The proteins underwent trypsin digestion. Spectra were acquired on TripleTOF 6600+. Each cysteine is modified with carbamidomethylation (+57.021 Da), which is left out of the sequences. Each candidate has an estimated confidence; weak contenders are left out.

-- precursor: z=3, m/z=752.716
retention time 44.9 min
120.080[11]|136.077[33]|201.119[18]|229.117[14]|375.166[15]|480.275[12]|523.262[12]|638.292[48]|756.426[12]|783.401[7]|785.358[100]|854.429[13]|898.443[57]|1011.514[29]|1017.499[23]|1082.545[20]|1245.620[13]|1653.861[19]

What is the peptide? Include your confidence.
EVPYNPPTIAYLIFDNFSR [99%]

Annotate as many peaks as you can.
120.080 → Imm-F
136.077 → Imm-Y
229.117 → b2
375.166 → int. PYN
523.262 → y4
638.292 → y5
785.358 → y6
898.443 → b8
1011.514 → b9
1082.545 → b10
1245.620 → b11
1653.861 → y14

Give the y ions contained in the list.
y4, y5, y6 and y14.

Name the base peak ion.
The signal at m/z 785.358 is annotated y6: the last 6 residues (FDNFSR), charge 1+.

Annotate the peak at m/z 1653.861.
The ion y14 accounts for m/z 1653.861: the last 14 residues (PPTIAYLIFDNFSR), charge 1+.

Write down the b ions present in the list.
b2, b8, b9, b10 and b11.